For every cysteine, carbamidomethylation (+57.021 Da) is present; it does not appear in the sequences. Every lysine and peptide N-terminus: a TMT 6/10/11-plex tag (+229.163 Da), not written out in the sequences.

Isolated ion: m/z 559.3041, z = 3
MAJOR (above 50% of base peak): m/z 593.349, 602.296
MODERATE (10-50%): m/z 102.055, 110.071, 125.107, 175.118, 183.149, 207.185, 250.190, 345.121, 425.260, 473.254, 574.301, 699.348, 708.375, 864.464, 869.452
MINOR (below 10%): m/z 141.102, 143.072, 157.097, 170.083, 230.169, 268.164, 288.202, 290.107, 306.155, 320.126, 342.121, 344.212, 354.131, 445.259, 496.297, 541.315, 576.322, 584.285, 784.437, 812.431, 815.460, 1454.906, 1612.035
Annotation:
175.118: y1 +R
288.202: y2 +L
425.260: y3 +H
496.297: y4 +A
593.349: y5 +P
708.375: y6 +D
864.464: y8 +GV
344.212: b1 +N
473.254: b2 +E
602.296: b3 +E
699.348: b4 +P
812.431: b5 +I
869.452: b6 +G
576.322: y5-17
584.285: b3-18
445.259: a2
574.301: a3
784.437: a5
157.097: int. GV
268.164: int. PIG
306.155: int. PAH
102.055: immonium E
110.071: immonium H
230.169: cleaved tag
Best match: NEEPIGVDPAHLR 99%
PTMs: only the fixed ones
Chemical formula: C70[13C]4H119N20[15N]O23
Mass error: +0.7 ppm
Share of listed intensity explained: 72%
Bonds covered: 12 of 12

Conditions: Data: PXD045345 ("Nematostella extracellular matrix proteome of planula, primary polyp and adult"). This one is from Nematostella vectensis. Experimental condition: material: decellularized mesoglea (extracellular matrix). The proteins had been digested by trypsin. The peptides were measured on Q Exactive.